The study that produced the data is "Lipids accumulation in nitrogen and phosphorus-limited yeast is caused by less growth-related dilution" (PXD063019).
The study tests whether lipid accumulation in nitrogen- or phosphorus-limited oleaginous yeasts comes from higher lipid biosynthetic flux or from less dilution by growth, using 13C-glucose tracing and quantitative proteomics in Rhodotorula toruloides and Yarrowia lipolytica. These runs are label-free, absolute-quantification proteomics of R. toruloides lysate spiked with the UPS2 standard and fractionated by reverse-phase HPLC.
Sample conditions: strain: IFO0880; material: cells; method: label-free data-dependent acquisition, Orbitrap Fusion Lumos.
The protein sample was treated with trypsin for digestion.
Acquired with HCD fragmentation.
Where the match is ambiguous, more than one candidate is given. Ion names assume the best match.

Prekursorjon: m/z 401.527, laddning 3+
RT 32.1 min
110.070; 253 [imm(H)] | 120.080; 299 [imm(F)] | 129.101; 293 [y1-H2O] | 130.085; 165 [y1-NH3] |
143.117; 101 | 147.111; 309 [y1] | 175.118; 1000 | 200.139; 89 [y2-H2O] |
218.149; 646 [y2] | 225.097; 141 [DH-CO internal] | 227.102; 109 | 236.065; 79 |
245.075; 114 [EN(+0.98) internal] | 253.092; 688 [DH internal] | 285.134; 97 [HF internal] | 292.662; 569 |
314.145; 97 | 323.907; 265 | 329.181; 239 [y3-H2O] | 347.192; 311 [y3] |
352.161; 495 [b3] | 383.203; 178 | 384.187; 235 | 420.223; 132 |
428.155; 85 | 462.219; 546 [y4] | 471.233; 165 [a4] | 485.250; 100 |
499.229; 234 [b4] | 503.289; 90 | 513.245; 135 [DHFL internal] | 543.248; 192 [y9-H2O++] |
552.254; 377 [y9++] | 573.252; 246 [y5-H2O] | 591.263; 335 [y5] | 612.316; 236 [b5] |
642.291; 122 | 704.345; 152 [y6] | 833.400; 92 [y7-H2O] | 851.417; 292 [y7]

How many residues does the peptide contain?
It has 10 residues.

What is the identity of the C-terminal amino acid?
Lysine, symbol K.

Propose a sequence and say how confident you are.
VDHFLEN(+0.98)EAK
Est. probability: 0.99

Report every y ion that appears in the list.
y1, y2, y3, y4, y5, y6, y7 and y9.

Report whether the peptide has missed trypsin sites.
No.

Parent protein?
6-phosphogluconate dehydrogenase, decarboxylating (YALI1_B20462g, A0A1D8N7Z3, Yarrowia lipolytica), residues 46 to 55; the same sequence is also encoded elsewhere (other genes: 5).

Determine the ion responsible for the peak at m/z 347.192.
Peak m/z 347.192 -> y3: the last 3 residues (EAK), charge 1+.